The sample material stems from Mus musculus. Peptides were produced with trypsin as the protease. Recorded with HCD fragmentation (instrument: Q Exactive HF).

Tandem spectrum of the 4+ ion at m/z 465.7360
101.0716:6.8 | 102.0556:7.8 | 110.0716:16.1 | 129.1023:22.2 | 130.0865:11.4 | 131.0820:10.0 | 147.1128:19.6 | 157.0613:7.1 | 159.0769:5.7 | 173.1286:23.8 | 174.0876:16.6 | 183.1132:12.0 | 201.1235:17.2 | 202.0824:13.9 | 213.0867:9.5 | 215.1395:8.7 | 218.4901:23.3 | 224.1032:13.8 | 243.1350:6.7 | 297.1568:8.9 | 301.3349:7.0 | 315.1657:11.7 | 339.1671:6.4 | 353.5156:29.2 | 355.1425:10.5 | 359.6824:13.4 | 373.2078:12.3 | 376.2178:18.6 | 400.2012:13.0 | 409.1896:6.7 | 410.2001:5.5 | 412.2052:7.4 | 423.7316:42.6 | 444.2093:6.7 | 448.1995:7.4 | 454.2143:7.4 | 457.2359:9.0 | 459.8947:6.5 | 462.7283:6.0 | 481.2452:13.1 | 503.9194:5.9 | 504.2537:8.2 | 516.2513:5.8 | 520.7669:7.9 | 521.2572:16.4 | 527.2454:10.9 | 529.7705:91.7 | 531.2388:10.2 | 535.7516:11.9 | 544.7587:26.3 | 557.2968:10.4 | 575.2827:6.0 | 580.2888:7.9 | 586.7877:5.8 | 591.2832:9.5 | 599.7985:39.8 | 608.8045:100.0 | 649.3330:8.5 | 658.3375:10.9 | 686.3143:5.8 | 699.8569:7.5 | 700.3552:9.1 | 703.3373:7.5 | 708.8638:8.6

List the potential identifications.
NSLETVGTPDSGRGRGEK (prob. 99%)

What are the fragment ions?
imm. E: 102.0556
y1-H2O: 129.1023
y1-NH3: 130.0865
int. GT-CO: 131.0820
y1: 147.1128
int. GT: 159.0769
int. SL-CO: 173.1286
a2: 174.0876
int. SL-H2O: 183.1132
int. SL: 201.1235
b2: 202.0824
int. PD: 213.0867
int. LE-CO: 215.1395
int. LE: 243.1350
b3-H2O: 297.1568
b3: 315.1657
y10+++: 353.5156
y8++: 423.7316
b4: 444.2093
y9++: 481.2452
y10-H2O++: 520.7669
y10-NH3++: 521.2572
b5-H2O: 527.2454
y10++: 529.7705
y11++: 580.2888
y12-H2O++: 599.7985
y12++: 608.8045
y13-H2O++: 649.3330
y13++: 658.3375
y14-H2O++: 699.8569
y14-NH3++: 700.3552
y14++: 708.8638